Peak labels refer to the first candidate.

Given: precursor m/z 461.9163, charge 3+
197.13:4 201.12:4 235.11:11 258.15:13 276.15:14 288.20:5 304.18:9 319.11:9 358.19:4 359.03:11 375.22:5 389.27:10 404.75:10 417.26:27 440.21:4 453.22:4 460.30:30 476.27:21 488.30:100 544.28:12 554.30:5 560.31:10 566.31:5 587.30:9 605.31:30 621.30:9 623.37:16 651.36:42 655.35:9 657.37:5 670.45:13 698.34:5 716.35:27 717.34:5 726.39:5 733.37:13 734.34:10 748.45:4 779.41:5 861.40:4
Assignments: 276.15 = y2; 375.22 = y3; 476.27 = y4; 605.31 = y5; 733.37 = y6; 304.18 = b2; 417.26 = b3; 488.30 = b4; 651.36 = b5; 779.41 = b6; 258.15 = y2-H2O; 587.30 = y5-H2O; 358.19 = y6-H2O++; 440.21 = y7-NH3++; 389.27 = a3; 460.30 = a4; 201.12 = int TV; 235.11 = int AY
Peptide: RFIAYQETVEK
Conf.: very strong, 99%
Could also be: none
Modifications: none | Formula: C63H98N16O19 | Calculated mass: 1382.7194 Da | Bonds covered: 8 of 10 | From protein: HEAT repeat-containing protein 3 (HEATR3, Q7Z4Q2) | Position in protein: 666-676 | Protein's organism: Homo sapiens | Observed mass: 1382.727 Da

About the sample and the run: Sample origin: Homo sapiens. Experimental condition: run type: fraction series; material: cell lysate tryptic digest; method: 2D SCX-RP UHPLC-MS/MS, long gradients; fraction: SCX 50 mM salt step. Peptides were generated by digestion with trypsin. Acquired with HCD fragmentation.